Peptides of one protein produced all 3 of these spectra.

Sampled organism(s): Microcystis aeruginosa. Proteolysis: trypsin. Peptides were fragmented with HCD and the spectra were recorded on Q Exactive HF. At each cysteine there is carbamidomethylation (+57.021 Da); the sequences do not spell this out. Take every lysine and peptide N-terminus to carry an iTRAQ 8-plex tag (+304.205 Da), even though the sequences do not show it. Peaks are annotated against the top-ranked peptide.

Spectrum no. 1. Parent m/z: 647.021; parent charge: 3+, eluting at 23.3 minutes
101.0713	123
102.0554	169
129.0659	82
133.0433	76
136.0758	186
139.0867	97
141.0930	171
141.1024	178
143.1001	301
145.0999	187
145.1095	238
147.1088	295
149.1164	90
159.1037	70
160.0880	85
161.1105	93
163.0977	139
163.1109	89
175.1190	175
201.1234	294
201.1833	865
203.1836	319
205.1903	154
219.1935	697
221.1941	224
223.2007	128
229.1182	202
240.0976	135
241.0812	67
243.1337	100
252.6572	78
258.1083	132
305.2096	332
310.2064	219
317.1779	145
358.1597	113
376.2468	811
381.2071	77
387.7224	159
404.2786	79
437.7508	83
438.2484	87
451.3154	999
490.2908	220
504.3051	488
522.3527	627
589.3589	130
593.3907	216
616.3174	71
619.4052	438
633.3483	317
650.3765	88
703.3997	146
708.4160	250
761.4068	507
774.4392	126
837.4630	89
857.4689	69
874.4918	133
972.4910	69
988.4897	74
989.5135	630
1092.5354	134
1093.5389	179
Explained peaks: 451.3154 y1; 522.3527 y2; 593.3907 y3; 708.4160 y4; 837.4630 y5; 376.2468 b1; 504.3051 b2; 633.3483 b3; 761.4068 b4; 874.4918 b5; 989.5135 b6; 616.3174 b3-NH3; 857.4689 b5-NH3; 972.4910 b6-NH3; 258.1083 DAA internal; 358.1597 DLE internal; 101.0713 immonium Q; 102.0554 immonium E; 305.2096 tag ion
Best candidate: AQEQLDLEDAAK [0.99]

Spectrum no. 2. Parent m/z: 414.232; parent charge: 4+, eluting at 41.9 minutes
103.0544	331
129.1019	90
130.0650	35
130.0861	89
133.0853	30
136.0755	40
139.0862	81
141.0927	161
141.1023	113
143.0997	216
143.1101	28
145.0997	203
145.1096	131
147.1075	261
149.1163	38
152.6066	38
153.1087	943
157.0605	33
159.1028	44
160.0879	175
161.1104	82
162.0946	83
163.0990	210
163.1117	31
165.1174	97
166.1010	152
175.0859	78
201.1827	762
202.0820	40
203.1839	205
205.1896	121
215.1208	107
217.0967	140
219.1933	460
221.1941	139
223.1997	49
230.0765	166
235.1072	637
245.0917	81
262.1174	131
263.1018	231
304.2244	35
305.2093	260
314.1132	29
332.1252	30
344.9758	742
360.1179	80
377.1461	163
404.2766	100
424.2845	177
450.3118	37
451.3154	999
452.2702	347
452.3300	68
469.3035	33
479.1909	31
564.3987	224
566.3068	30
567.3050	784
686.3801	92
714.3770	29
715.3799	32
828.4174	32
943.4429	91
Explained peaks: 451.3154 y1; 564.3987 y2; 567.3050 b2; 714.3770 b3; 828.4174 b4; 943.4429 b5; 424.2845 a1; 686.3801 a3; 377.1461 DFN internal; 305.2093 tag ion
Best candidate: FDFNDFLK [0.99]

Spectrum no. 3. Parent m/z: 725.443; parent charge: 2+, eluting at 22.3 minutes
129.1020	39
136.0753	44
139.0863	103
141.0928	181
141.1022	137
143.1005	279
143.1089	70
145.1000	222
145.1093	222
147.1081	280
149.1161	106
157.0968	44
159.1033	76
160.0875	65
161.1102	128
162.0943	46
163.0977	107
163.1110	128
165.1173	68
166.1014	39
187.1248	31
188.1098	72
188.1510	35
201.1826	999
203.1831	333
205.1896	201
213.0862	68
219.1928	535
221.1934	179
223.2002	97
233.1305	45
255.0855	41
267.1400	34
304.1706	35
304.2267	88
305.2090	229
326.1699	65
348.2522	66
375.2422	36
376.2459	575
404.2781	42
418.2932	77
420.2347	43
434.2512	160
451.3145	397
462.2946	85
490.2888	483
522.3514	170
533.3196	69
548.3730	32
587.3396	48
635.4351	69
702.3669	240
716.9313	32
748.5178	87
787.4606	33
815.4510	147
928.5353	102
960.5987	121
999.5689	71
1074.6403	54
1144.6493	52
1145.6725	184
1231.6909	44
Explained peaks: 451.3145 y1; 522.3514 y2; 635.4351 y3; 748.5178 y4; 960.5987 y6; 1074.6403 y7; 376.2459 b1; 490.2888 b2; 587.3396 b3; 702.3669 b4; 815.4510 b5; 928.5353 b6; 999.5689 b7; 348.2522 a1; 462.2946 a2; 787.4606 a5; 716.9313 prec-NH3 2+; 326.1699 PDL internal; 305.2090 tag ion
Best candidate: ANPDLLAK [0.99]

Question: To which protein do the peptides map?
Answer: Signal recognition particle protein (ffh, B0JYF2).

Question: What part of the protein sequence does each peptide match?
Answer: AQEQLDLEDAAK (306-317), FDFNDFLK (327-334), ANPDLLAK (386-393).

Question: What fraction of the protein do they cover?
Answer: Residues covered: 28; residues in the protein: 478; coverage: 6%.